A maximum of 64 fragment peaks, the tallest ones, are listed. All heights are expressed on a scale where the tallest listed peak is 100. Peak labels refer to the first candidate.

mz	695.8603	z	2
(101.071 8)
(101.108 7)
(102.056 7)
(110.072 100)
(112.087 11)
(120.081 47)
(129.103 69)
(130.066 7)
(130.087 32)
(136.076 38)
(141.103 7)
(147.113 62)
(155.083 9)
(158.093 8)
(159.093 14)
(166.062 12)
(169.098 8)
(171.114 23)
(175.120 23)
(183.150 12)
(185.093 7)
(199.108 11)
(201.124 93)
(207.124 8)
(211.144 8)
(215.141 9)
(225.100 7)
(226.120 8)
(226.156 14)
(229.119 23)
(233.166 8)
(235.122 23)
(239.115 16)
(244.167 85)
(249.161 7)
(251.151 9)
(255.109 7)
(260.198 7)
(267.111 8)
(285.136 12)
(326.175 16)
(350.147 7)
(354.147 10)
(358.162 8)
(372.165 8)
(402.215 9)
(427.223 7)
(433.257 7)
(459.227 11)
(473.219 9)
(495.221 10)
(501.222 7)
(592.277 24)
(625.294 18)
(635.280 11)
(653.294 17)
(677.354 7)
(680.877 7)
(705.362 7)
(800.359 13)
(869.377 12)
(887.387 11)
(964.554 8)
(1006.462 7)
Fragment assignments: y1 147.113, y2 244.167, b2 229.119, b6 653.294, b7 800.359, b8 887.387, y1-H2O 129.103, y1-NH3 130.087, y2-H2O 226.156, b6-H2O 635.280, b8-H2O 869.377, a2 201.124, a6 625.294, int(IP-CO) 183.150, int(IP) 211.144, int(TH) 239.115, int(HF) 285.136, int(HFS) 372.165, int(THFS) 473.219, immonium K 101.108, immonium H 110.072, immonium F 120.081
Hits:
#1 DLADTHFSFIPK [99%]
Elemental formula: C65H95N15O19
Share of listed intensity explained: 60%
Bonds covered: 6 of 11
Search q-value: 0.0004
Protein: Mitochondrial glutamate carrier 2 (CSKR_105451, A0A8T1N0L5)
Stretches of unproven order: D1-L2, A3-H6, F9-I10

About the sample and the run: The study's record names Rattus norvegicus and Clonorchis sinensis. Sample conditions: time: adult stage. Digest: trypsin. MS/MS acquired on LTQ Orbitrap Elite.